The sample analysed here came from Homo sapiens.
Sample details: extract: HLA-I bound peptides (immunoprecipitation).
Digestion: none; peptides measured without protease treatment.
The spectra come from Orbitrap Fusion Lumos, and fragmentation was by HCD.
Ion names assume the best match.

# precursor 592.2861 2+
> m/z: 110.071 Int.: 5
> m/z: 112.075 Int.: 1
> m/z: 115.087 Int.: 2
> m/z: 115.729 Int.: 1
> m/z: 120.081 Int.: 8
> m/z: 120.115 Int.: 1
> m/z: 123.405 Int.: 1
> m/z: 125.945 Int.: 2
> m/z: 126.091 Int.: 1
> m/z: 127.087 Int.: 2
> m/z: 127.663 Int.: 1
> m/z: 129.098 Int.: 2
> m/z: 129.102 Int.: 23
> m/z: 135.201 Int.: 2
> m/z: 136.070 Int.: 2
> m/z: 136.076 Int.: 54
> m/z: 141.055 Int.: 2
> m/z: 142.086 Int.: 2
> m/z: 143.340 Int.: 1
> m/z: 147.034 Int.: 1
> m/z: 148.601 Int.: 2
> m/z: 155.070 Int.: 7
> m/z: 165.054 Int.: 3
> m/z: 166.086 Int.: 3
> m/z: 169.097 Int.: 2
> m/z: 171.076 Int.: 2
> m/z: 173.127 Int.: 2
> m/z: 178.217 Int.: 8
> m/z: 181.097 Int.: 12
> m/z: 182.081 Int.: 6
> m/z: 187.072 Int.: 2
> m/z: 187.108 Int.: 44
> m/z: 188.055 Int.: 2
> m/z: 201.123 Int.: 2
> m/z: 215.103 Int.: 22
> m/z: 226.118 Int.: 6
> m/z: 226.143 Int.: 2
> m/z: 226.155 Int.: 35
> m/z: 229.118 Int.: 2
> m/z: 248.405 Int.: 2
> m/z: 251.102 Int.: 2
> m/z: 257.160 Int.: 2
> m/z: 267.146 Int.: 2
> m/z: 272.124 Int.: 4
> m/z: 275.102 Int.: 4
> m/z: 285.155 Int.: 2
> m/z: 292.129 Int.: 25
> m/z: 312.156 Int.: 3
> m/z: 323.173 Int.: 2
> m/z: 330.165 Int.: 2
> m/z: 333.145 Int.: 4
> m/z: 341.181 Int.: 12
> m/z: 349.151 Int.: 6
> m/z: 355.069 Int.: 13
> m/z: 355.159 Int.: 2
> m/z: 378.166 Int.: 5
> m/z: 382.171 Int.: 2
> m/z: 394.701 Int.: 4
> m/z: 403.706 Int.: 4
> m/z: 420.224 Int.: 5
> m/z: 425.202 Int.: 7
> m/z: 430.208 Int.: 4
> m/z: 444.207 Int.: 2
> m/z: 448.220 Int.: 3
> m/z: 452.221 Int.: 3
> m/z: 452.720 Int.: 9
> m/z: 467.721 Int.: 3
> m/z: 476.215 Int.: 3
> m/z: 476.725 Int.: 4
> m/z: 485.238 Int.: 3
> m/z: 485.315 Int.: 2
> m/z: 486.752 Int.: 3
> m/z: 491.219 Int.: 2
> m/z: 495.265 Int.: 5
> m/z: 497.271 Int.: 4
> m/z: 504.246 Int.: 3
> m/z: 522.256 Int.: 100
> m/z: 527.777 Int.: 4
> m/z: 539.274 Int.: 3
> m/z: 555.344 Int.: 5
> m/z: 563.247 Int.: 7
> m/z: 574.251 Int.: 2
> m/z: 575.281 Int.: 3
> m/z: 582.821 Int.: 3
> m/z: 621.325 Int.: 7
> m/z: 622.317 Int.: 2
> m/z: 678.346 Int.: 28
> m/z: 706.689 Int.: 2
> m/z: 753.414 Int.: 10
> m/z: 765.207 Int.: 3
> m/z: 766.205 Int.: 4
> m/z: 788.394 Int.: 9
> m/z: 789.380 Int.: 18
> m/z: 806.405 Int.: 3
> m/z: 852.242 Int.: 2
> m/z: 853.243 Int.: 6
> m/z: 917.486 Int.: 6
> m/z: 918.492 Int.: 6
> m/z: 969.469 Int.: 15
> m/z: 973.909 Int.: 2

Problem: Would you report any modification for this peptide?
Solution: No.

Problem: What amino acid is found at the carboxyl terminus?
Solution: Y, that is, tyrosine.

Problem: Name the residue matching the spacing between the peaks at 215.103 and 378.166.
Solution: The spacing comes out at 163.063. That corresponds to tyrosine (Y), residue mass 163.063.

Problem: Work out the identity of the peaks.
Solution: 182.08 (y(1)), 425.20 (y(3)), 522.26 (y(4)), 621.33 (y(5)), 678.35 (y(6)), 806.41 (y(7)), 403.71 (y(7)++), 969.47 (y(8)), 485.24 (y(8)++), 215.10 (b(2)), 378.17 (b(3)), 563.25 (b(5)), 504.25 (y(4)-H2O), 788.39 (y(7)-H2O), 789.38 (y(7)-NH3), 394.70 (y(7)-H2O++), 476.73 (y(8)-NH3++), 187.11 (a(2)), 226.16 (int PK), 285.16 (int QGV), 292.13 (int YQ), 341.18 (int PKD), 349.15 (int YQG), 448.22 (int VYQG), 136.08 (Y immonium)

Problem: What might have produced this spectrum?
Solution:
  DVYQGVPKDY: 99%

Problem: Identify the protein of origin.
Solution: Legumain (LGMN, Q99538), residues 94 to 103.

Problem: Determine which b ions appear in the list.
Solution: b2, b3 and b5.

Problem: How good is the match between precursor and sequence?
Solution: The theoretical value, m/z 592.2851, yields a relative error of +1.6 ppm.